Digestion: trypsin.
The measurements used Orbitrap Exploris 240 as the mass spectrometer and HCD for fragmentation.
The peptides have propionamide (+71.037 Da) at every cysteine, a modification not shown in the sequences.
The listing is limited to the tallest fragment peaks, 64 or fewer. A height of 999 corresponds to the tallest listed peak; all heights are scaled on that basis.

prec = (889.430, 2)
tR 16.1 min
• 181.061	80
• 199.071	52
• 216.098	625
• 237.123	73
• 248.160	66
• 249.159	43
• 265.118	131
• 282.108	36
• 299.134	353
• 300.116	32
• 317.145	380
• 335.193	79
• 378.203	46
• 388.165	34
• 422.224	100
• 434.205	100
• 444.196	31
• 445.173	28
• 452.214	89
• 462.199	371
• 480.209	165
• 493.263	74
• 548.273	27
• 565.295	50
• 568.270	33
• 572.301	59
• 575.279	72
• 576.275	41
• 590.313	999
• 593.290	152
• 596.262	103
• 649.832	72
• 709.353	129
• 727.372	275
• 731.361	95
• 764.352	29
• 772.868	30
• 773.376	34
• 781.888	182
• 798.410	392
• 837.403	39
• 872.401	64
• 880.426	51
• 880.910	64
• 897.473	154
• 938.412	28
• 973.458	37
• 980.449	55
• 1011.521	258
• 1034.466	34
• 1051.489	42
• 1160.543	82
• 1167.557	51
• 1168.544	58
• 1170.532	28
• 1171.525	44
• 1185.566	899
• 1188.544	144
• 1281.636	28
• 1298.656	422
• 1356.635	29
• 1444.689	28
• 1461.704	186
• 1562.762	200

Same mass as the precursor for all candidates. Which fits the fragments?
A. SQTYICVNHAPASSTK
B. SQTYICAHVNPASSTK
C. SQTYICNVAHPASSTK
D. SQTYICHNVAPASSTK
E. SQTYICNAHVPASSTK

SQTYICNVAHPASSTK, labeled C.

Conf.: near certain
Fragment assignments:
199.07: b2-NH3
216.10: b2
237.12: int(TY-CO)
248.16: y2
265.12: int(TY)
299.13: b3-H2O
300.12: b3-NH3
317.15: b3
335.19: y3
378.20: int(TYI)
388.17: int(CNV)
422.22: y4
452.21: a4
462.20: b4-H2O
480.21: b4
493.26: y5
565.30: a5
572.30: y6-H2O
575.28: b5-H2O
590.31: y6
593.29: b5
649.83: y12++
727.37: y7
731.36: y13++
773.38: y14-NH3++
781.89: y14++
798.41: y8
837.40: y15-NH3++
880.43: prec-H2O++
880.91: prec-NH3++
897.47: y9
980.45: b8
1011.52: y10
1034.47: b9-NH3
1051.49: b9
1160.54: a10
1167.56: y11-H2O
1168.54: y11-NH3
1170.53: b10-H2O
1171.53: b10-NH3
1185.57: y11
1188.54: b10
1281.64: y12-NH3
1298.66: y12
1356.64: b12
1444.69: y13-NH3
1461.70: y13
1562.76: y14